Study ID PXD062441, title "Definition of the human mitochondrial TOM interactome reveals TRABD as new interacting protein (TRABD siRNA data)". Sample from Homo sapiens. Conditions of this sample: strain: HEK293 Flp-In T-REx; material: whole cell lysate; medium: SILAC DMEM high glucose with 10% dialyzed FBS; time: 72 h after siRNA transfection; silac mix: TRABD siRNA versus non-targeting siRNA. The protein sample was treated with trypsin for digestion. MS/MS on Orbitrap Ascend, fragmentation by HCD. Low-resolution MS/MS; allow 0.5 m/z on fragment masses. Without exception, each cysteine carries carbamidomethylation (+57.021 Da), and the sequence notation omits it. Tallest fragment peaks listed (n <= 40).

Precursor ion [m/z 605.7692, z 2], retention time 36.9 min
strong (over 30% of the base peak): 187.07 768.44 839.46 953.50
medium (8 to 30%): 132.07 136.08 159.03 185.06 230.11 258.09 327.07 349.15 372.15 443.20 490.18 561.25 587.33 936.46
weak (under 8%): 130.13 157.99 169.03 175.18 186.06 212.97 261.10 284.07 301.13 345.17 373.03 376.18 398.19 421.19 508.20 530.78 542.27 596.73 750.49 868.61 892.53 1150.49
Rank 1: AWNAYPYCR(+10)
Probability correct: 99%
Precursor error: -2.2 ppm
Explained intensity: 71%
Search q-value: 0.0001
Residues whose order the peaks leave open: A1-W2, Y5-P6
Identified fragments:
- 185.06: y1
- 345.17: y2
- 508.20: y3
- 768.44: y5
- 839.46: y6
- 953.50: y7
- 258.09: b2
- 372.15: b3
- 443.20: b4
- 327.07: y2-H2O
- 490.18: y3-H2O
- 587.33: y4-H2O
- 936.46: y7-NH3
- 230.11: a2
- 596.73: parent-H2O^2
- 136.08: Y immonium
- 159.03: W immonium
- 373.03: b3 isotope